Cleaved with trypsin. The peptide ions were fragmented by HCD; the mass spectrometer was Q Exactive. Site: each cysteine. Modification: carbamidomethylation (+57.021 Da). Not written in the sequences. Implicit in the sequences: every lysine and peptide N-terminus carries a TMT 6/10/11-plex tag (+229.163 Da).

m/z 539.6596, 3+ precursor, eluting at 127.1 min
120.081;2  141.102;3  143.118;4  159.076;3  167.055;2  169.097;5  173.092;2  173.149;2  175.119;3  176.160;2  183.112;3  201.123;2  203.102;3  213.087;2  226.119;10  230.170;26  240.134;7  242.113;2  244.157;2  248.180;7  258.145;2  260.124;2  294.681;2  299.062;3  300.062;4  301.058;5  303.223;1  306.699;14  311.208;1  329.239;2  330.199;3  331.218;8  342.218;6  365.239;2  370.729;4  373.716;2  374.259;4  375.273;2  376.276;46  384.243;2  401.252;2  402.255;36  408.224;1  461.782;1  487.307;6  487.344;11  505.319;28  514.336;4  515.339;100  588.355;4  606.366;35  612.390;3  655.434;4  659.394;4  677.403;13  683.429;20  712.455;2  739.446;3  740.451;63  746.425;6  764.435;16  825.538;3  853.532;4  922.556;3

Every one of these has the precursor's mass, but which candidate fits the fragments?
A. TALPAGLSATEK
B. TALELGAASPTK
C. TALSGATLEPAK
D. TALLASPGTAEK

The answer is A. Matched b and y ions by option: 12 for A, 5 for B, 5 for C and 6 for D.

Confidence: firm
Identified fragments:
| m/z | ion |
|---|---|
| 376.276 | y1+ |
| 505.319 | y2+ |
| 606.366 | y3+ |
| 677.403 | y4+ |
| 764.435 | y5+ |
| 331.218 | b1+ |
| 402.255 | b2+ |
| 515.339 | b3+ |
| 612.390 | b4+ |
| 683.429 | b5+ |
| 740.451 | b6+ |
| 853.532 | b7+ |
| 487.307 | y2-H2O+ |
| 244.157 | y2-H2O++ |
| 588.355 | y3-H2O+ |
| 294.681 | y3-H2O++ |
| 659.394 | y4-H2O+ |
| 330.199 | y4-H2O++ |
| 746.425 | y5-H2O+ |
| 373.716 | y5-H2O++ |
| 384.243 | b2-H2O+ |
| 922.556 | b8-H2O+ |
| 303.223 | a1+ |
| 374.259 | a2+ |
| 487.344 | a3+ |
| 655.434 | a5+ |
| 712.455 | a6+ |
| 825.538 | a7+ |
| 141.102 | internal PA-CO |
| 159.076 | internal SA |
| 169.097 | internal PA |
| 173.092 | internal AT |
| 183.112 | internal LS-H2O |
| 201.123 | internal LS |
| 226.119 | internal PAG |
| 240.134 | internal GLS-H2O |
| 242.113 | internal SAT-H2O |
| 258.145 | internal GLS |
| 260.124 | internal SAT |
| 230.170 | intact tag |